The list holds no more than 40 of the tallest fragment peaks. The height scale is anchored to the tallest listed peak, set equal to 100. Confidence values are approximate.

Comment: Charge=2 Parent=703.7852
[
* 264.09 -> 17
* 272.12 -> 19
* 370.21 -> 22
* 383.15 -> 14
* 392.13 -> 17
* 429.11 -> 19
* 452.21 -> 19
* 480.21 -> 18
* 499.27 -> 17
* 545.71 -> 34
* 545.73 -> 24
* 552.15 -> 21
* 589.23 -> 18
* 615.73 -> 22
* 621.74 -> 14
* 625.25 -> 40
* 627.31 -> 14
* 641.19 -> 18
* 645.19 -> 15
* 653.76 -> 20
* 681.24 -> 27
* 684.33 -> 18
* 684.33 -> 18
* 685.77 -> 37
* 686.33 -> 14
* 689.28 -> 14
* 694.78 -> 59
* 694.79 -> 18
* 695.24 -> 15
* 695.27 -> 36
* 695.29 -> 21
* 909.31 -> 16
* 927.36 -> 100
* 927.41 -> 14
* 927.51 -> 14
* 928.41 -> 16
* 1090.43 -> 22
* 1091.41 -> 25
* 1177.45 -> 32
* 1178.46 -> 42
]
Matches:
1. TGASYY[Phospho]GEQTLH | 0.99
Error: +0.5 ppm; Matched intensity: 45%; Peptide ends: one end was not made by the enzyme; Order not fixed by the main ion series: T1-A3, T10-H12
What each peak is:
mz,ion
370.21,y3
627.31,y5
684.33,y6
927.36,y7
1090.43,y8
545.71,y8^2+
1177.45,y9
589.23,y9^2+
480.21,b5
909.31,b8
694.78,prec-18^2+
695.27,prec-17^2+
1178.46,y9 isotope

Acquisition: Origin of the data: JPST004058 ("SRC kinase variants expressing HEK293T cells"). The sample analysed here came from Homo sapiens. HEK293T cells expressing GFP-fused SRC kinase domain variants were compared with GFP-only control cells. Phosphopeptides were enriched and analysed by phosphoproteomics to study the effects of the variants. Sample conditions: strain: HEK293T; material: cell lysate; extract: TiO2 phosphopeptide enrichment. Digestion was done with trypsin.